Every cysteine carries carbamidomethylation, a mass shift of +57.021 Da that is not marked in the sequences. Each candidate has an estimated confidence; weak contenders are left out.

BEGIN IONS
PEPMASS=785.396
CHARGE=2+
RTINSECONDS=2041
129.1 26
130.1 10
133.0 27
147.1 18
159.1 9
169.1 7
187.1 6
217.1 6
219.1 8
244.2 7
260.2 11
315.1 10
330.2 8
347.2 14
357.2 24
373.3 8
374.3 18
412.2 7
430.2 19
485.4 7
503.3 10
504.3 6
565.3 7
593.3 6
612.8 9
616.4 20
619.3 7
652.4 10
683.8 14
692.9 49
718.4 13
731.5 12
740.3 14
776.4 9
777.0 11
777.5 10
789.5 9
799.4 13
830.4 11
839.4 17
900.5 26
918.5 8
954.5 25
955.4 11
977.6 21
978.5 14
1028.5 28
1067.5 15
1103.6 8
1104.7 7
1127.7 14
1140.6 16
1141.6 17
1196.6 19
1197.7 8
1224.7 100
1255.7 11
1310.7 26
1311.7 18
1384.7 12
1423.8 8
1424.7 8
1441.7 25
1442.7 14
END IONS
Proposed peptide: KGEDYFVDLENIK
Probability: 99%
Next best: nothing close
Elemental formula: C71H108N16O24 | Matched intensity: 57% | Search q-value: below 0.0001 | Precursor neutral mass: 1568.777 Da
Labelled peaks: y1-18 at 129.1; y1 at 147.1; b2-17 at 169.1; y2 at 260.2; b3 at 315.1; y3-17 or y6-18^2 at 357.2; y3 at 374.3; b4-18 at 412.2; b4 at 430.2; y4-18 at 485.4; y4 at 503.3; a5 at 565.3; b5 at 593.3; y5 at 616.4; y10-18^2 at 619.3; y11^2 at 692.9; y6 at 731.5; b6 at 740.3; precursor-18^2 at 776.4; y7 at 830.4; b7 at 839.4; b8 at 954.5; b8+i at 955.4; y8 at 977.6; y8+i at 978.5; b9 at 1067.5; y9 at 1140.6; b10 at 1196.6; b10+i at 1197.7; y10 at 1255.7; b11 at 1310.7; b11+i at 1311.7; y11 at 1384.7; y12-17 at 1424.7; y12 at 1441.7; y12+i at 1442.7

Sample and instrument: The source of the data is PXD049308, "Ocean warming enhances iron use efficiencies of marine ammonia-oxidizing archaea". Species: Nitrosopumilus maritimus SCM1. Recorded for this sample: strain: SCM1; material: whole cells; medium: trace metal clean medium with 1 mM ammonia. Enzymatic digestion was performed using trypsin. The measurements were made on Orbitrap Fusion. The fragment scans are low resolution (about ±0.5 m/z).